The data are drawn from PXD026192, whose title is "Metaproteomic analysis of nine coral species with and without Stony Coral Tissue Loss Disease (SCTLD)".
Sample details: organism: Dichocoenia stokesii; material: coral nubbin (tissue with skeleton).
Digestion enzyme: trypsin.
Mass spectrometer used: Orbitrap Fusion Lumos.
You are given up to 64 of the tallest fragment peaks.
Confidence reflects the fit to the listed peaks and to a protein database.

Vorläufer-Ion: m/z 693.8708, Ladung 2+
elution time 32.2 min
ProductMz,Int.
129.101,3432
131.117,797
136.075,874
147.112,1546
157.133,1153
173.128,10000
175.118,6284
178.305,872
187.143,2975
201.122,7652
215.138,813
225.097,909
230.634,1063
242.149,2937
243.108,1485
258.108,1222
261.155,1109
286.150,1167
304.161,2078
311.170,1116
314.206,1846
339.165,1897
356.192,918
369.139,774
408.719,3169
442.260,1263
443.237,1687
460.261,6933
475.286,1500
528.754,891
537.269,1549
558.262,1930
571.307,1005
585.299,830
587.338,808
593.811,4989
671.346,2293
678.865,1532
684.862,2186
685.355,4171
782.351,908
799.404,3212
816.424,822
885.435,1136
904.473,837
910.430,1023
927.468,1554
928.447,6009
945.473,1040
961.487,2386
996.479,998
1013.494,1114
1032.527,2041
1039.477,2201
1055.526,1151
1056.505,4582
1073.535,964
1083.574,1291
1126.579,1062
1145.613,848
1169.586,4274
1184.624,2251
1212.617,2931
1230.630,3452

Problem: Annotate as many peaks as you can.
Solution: 175.12 (y1 +R) | 304.16 (y2 +E) | 460.26 (y3 +R) | 816.42 (y6 +QLD) | 408.72 (y6²⁺) | 945.47 (y7 +E) | 1073.54 (y8 +Q) | 537.27 (y8²⁺) | 593.81 (y9²⁺ +L) | 201.12 (b2 +SI) | 314.21 (b3 +L) | 442.26 (b4 +Q) | 571.31 (b5 +E) | 927.47 (b8 +QLD) | 1083.57 (b9 +R) | 1212.62 (b10 +E) | 286.15 (y2-H2O) | 443.24 (y3-NH3) | 558.26 (y4-NH3) | 671.35 (y5-NH3) | 799.40 (y6-NH3) | 928.45 (y7-NH3) | 1055.53 (y8-H2O) | 1056.51 (y8-NH3) | 528.75 (y8-NH3²⁺) | 1169.59 (y9-NH3) | 585.30 (y9-NH3²⁺) | 173.13 (a2) | 1184.62 (a10) | 684.86 (prec-H2O²⁺) | 685.36 (prec-NH3²⁺) | 242.15 (internal LQ) | 258.11 (internal QE)

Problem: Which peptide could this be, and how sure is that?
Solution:
1. SILQEQLDRER: high

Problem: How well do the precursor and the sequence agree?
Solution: The calculated value is m/z 693.8704, and the resulting error is +0.5 ppm.